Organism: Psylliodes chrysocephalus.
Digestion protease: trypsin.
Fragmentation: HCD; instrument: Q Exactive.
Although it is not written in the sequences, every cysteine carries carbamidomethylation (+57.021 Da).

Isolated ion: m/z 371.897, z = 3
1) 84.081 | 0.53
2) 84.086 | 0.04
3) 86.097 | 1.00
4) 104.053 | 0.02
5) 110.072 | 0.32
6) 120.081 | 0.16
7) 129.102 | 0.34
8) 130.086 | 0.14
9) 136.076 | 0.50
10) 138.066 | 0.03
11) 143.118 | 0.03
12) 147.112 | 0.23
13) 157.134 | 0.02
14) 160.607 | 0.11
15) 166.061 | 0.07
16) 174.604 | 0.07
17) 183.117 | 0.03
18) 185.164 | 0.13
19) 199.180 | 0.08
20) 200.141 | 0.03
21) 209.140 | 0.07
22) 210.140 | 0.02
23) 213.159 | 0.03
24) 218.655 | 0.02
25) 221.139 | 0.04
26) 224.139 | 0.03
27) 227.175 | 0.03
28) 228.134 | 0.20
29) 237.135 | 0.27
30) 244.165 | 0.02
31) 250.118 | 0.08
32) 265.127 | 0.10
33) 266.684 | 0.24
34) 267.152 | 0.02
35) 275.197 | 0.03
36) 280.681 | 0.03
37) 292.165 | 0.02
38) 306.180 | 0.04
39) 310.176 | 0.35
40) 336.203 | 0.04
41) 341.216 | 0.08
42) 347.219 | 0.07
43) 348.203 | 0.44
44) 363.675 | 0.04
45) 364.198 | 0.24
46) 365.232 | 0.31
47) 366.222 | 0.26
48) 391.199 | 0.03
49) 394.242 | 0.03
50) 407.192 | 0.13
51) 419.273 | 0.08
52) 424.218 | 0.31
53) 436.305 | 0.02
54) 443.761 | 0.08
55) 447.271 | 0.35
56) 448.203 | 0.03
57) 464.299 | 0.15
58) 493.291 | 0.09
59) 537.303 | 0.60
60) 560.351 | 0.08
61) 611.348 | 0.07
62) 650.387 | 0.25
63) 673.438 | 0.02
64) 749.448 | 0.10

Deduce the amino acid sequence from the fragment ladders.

The precursor, m/z 371.897 with charge state 3+, has neutral mass 1112.669 Da.

Here is the y series, read from the C-terminus and starting from water plus a proton (19.018):
y1 147.112: +128.094 = K
y2 310.176: +163.064 = Y
y3 424.218: +114.042 = N
y4 537.303: +113.085 = L/I
y5 650.387: +113.084 = L/I
y6 749.448: +99.061 = V
Going from the last y ion to the whole peptide (MH+): 364.23 = residues not identified by this step

Stepping through the b ions from the N-terminus, beginning from a proton (1.007):
b? 365.232: +364.225 = residues not identified by this step
b? 464.299: +99.067 = V

From these steps alone: <gap 364.225>VLLNYK. L is written for L/I.

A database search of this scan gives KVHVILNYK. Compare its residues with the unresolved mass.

364.225 = KVH (calculated 364.222)
Peptide mass: 1112.671 Da (calculated).

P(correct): 0.99
Fragment annotation: 147.112 -> y1, 310.176 -> y2, 424.218 -> y3, 537.303 -> y4, 650.387 -> y5, 749.448 -> y6, 443.761 -> y7(2+), 493.291 -> y8(2+), 365.232 -> b3, 183.117 -> b3(2+), 464.299 -> b4, 129.102 -> y1-H2O, 130.086 -> y1-NH3, 292.165 -> y2-H2O, 407.192 -> y3-NH3, 347.219 -> b3-H2O, 348.203 -> b3-NH3, 174.604 -> b3-NH3(2+), 447.271 -> b4-NH3, 224.139 -> b4-NH3(2+), 560.351 -> b5-NH3, 280.681 -> b5-NH3(2+), 673.438 -> b6-NH3, 394.242 -> b7-NH3(2+), 436.305 -> a4, 366.222 -> precursor-NH3(3+), 185.164 -> VI-CO internal, 199.180 -> IL-CO internal, 200.141 -> LN-CO internal, 209.140 -> VH-CO internal, 213.159 -> VI internal, 227.175 -> IL internal, 228.134 -> LN internal, 237.135 -> VH internal, 336.203 -> VHV internal, 341.216 -> ILN internal, 391.199 -> LNY internal, 84.081 -> Imm-K-NH3, 86.097 -> Imm-L/I, 110.072 -> Imm-H, 136.076 -> Imm-Y, 210.140 -> VH-CO internal isotope